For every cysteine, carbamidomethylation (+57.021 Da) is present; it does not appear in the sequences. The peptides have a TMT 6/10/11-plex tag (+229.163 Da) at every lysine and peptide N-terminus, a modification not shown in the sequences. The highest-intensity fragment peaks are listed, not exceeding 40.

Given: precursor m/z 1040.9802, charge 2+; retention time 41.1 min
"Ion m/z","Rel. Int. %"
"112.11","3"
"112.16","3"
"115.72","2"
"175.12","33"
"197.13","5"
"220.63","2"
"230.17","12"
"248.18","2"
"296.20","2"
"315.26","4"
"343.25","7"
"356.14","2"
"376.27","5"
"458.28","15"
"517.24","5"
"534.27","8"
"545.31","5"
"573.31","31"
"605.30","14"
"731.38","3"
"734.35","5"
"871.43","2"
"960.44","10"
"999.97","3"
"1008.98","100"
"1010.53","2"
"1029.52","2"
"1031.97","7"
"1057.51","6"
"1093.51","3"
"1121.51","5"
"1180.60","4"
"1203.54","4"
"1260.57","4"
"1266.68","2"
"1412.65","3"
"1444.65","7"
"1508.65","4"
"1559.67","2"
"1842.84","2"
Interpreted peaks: 175.12 is y1 +R; 534.27 is y4 +PFD; 605.30 is y5 +A; 734.35 is y6 +E; 960.44 is y8 +PE; 1203.54 is y10 +GW; 1508.65 is y13 +GTM(ox); 343.25 is b1 +L; 458.28 is b2 +D; 573.31 is b3 +D; 731.38 is b5 +GT; 1121.51 is b8 +M(ox)GW; 517.24 is y4-17; 1444.65 is y13-64; 1559.67 is y14-64; 871.43 is b7-64; 1057.51 is b8-64; 1412.65 is b11-64; 1842.84 is b15-64; 315.26 is a1; 545.31 is a3; 1093.51 is a8; 1008.98 is prec-64^2; 1031.97 is prec-18^2; 356.14 is PEE internal; 230.17 is whole tag
First choice: LDDGTM(ox)GWPEEAPFDR
Match confidence: 0.99
Monoisotopic mass: 2079.9411 Da
Error: +2.3 ppm
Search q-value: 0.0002
Protein: Protein-L-isoaspartate O-methyltransferase (pcm, A0ABX6NDH7)
Measured neutral mass: 2079.946 Da

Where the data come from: The analysed material came from Oceanidesulfovibrio marinus. Experimental condition: run type: fraction series; strain: CS1; material: cells. Digestion: trypsin. Measured on Q Exactive Plus (HCD).